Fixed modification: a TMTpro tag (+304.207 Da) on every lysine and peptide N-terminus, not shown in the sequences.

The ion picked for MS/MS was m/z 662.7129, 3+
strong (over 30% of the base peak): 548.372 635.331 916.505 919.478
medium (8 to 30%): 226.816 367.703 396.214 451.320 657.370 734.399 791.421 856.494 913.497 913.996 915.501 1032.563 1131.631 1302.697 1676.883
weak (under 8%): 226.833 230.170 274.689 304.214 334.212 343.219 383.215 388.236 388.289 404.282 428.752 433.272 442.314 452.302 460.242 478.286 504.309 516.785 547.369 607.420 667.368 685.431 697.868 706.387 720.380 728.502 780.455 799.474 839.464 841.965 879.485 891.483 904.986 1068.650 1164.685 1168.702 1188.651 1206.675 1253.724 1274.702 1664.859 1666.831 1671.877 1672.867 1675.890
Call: QAYILQNEDKR, very likely
Mods: only the fixed ones | Elemental formula: C75[13C]14H146N20[15N]4O26 | Theoretical neutral mass: 1985.1191 Da | Share of listed intensity explained: 6% | Order not fixed by the main ion series: L5-D9, K10-R11
Matched peaks: y2^2 at 304.214, b1 at 433.272, b2 at 504.309, y2 at 607.420, b3 at 667.368, b4 at 780.455, y7 at 1206.675

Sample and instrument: Enzyme used for proteolysis: trypsin. Instrument: Orbitrap Fusion Lumos.